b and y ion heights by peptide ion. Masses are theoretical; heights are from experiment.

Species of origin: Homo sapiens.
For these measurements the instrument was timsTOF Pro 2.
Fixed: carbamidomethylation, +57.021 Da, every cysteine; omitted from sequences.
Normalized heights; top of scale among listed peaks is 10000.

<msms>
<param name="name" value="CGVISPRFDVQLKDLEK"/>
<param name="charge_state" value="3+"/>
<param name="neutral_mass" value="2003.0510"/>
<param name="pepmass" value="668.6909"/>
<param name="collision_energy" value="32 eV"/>
<mz>276.155 317.128 389.239 430.212 486.790 504.266 516.750 630.314 632.361 744.414 745.445 770.398 787.930 808.417 844.473 864.959 873.504 894.007 917.466 922.517 929.480 972.572 1032.493 1131.562 1390.769</mz>
<rel>3359 8301 3396 3887 7358 3208 5889 4414 3208 8188 6455 4265 6641 3396 10000 5396 2529 5889 4265 3735 1622 2754 3396 2452 1925</rel>
<annotation>"y2" "b3" "y3" "b4" "y8 2+" "y4" "b9 2+" "b11 2+" "y5" "y12 2+" "y6" "b7" "y13 2+" "b14 2+" "y14 2+" "b15 2+" "y7" "y15 2+" "b8" "y16 2+" "b16 2+" "y8" "b9" "b10" "y11"</annotation>
</msms>

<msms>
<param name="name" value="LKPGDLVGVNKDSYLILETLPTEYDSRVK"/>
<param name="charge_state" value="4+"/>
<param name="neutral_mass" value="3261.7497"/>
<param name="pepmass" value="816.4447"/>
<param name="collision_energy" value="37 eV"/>
<mz>402.282 547.777 654.843 719.365 767.405 800.441 879.530 997.495 1028.570 1094.548 1207.632 1308.679 1437.722</mz>
<rel>9717 10000 7183 8379 2394 845 7466 7886 6831 6196 3662 5425 2394</rel>
<annotation>"y3" "y9 2+" "y11 2+" "y12 2+" "y6" "b15 2+" "b9" "y8" "b19 2+" "y9" "y10" "y11" "y12"</annotation>
</msms>

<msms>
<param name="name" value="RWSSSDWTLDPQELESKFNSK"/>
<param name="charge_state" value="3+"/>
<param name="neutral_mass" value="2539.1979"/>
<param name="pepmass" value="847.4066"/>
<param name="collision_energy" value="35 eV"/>
<mz>234.145 453.199 503.723 517.252 604.284 617.778 653.836 710.383 711.349 719.311 730.334 794.855 818.415 851.397 905.390 1006.438 1081.552 1099.516 1119.522 1154.037 1197.553 1209.611 1234.549 1306.664 1421.691</mz>
<rel>5664 8320 8740 4614 6782 7480 7554 2098 6504 4336 5386 10000 4475 9580 5942 5386 3286 1818 3357 4614 3357 4895 6152 2168 4407</rel>
<annotation>"y2" "b7 2+" "b8 2+" "b4" "b5" "b10 2+" "y11 2+" "y6" "y12 2+" "b6" "b12 2+" "b13 2+" "y14 2+" "b14 2+" "b7" "b8" "y9" "y19 2+" "b9" "b19 2+" "b20 2+" "y10" "b10" "y11" "y12"</annotation>
</msms>